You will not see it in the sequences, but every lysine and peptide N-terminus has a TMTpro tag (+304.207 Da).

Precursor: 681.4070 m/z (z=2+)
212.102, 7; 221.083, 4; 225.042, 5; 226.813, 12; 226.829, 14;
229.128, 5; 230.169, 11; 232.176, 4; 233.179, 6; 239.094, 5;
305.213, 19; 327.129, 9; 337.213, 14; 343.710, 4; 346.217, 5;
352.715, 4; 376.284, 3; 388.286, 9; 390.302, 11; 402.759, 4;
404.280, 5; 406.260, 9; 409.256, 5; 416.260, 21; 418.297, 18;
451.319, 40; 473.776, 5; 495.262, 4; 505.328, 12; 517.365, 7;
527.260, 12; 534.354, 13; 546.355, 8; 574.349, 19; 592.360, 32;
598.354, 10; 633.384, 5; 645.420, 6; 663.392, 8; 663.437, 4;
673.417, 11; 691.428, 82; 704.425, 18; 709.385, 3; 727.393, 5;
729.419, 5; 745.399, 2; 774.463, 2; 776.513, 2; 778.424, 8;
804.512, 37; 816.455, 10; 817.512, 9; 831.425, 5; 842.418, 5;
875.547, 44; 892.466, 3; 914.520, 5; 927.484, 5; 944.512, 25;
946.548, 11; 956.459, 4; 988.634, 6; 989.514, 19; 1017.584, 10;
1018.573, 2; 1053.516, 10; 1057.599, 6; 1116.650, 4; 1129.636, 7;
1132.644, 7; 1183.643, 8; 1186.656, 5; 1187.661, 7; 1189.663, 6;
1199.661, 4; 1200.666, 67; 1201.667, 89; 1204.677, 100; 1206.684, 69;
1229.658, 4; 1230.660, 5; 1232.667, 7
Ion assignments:
mz,ion
416.260,y4
729.419,y7 +AIQ[+0.9840]
816.455,y8 +S
944.512,y9 +Q
418.297,b1 +I
546.355,b2 +Q
633.384,b3 +S
704.425,b4 +A
817.512,b5 +I
946.548,b6 +Q[+0.9840]
1017.584,b7 +A
1116.650,b8 +V
229.128,y2-NH3
927.484,y9-NH3
390.302,a1
305.213,cleaved tag
Assignment: IQSAIQ[+0.9840]AVAR, very likely, 90%
Mods: deamidation on Q6
Molecular formula: C53[13C]7H105N15[15N]2O18
Calculated mass: 1360.7999 Da
Precursor error: -0.3 ppm
Share of listed intensity explained: 16%
Bonds covered: 8 of 9
Taxon: Bdellovibrio bacteriovorus
Measured neutral mass: 1360.799 Da
Residues the ladder does not order: A9-R10

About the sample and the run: The enzyme used for digestion was trypsin. Instrument used: Orbitrap Fusion Lumos.